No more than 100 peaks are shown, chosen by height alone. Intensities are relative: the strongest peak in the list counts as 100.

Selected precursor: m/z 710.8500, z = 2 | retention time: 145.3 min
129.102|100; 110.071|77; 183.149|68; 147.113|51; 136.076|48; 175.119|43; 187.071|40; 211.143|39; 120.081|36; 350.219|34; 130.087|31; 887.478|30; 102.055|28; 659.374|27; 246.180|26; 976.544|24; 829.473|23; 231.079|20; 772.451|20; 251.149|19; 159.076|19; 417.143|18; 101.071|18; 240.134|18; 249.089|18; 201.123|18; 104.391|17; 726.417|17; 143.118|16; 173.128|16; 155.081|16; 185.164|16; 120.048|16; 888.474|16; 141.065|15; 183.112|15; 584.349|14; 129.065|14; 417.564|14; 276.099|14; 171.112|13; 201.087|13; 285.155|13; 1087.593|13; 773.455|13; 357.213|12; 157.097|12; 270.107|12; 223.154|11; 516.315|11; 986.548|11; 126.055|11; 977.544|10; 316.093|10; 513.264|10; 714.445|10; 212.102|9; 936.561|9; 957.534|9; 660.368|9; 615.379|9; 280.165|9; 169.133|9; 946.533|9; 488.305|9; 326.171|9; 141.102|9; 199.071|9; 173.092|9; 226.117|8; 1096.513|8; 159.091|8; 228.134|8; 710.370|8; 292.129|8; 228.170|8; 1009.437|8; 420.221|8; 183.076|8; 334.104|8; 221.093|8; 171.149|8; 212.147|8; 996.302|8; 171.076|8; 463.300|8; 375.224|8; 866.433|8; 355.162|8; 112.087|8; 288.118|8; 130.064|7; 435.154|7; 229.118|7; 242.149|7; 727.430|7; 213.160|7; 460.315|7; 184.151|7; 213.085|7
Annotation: 102.06: imm E | 129.10: y1-H2O | 130.09: y1-NH3 | 147.11: y1 | 159.08: a2 | 187.07: b2 | 228.17: y2-H2O | 246.18: y2 | 270.11: b3-CH4SO | 285.16: internal LGN | 316.09: b3-H2O | 334.10: b3 | 357.21: y3-H2O | 375.22: y3 | 417.14: b4-H2O | 435.15: b4 | 488.31: y4 | 659.37: y6 | 772.45: y7 | 773.46: y7 iso1 | 887.48: y8 | 888.47: y8 iso1 | 986.55: y9 | 1087.59: y10
Leading candidate: GEM(+15.99)TVDLGNLEVK
Probability correct: 0.99
Also possible: nothing close
Theoretical neutral mass: 1419.6915 Da | Precursor error: -4.3 ppm | Share of listed intensity explained: 32% | Bond coverage: 10 of 12 | Protein match: Metallo-beta-lactamase domain protein (L490_0647, A0ABR4RNL4) | Neutral mass: 1419.685 Da

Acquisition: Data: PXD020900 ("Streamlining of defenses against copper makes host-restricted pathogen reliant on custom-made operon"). Species of origin: Bordetella bronchiseptica. The sample: material: cells; medium: Stainer-Scholte medium. The enzyme used for digestion was trypsin. Data were collected on Q Exactive.